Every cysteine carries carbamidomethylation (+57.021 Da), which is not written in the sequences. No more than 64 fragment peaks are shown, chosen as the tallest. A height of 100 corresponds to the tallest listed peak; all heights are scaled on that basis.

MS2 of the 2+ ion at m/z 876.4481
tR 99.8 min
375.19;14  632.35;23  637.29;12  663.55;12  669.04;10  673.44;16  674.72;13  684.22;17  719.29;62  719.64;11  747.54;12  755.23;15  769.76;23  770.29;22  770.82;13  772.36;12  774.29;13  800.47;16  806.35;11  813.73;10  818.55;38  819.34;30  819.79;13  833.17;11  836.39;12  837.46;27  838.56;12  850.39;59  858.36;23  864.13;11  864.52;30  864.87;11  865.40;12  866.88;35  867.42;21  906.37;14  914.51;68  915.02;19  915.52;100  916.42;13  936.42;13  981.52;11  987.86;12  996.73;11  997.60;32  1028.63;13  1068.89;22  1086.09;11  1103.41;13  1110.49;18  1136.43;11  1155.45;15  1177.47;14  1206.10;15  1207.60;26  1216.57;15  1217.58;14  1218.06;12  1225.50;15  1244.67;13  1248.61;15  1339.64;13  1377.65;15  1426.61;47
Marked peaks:
375.19 → y3 +SIR
632.35 → y5 +QE
719.29 → y6 +S
850.39 → y7 +M
997.60 → y8 +F
1110.49 → y9 +L
1225.50 → y10 +D
1339.64 → y11 +N
1426.61 → y12 +S
1248.61 → b11
1377.65 → b12 +E
1207.60 → y10-H2O
867.42 → precursor-H2O²⁺
Peptide call: VLISNDLFMSQESIR
Assignment confidence: 99%
Mods: none
Formula: C76H126N20O25S
Calculated mass: 1750.8924 Da
Error: -6.1 ppm
Backbone bonds with an ion: 10 of 14
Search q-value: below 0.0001
Protein match: Protein kinase domain-containing protein (AB1Y20_001754, A0AB34KEG3)
Position in protein: 425-439

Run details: The specimen is from Prymnesium parvum. The sample: strain: 12B1; material: lyophilized cell pellet; extract: tryptic peptides (urea/SDS lysate). The digest was prepared with trypsin. Instrument used: Orbitrap Fusion. Fragmentation used: CID. Fragment tolerance: 0.5 m/z.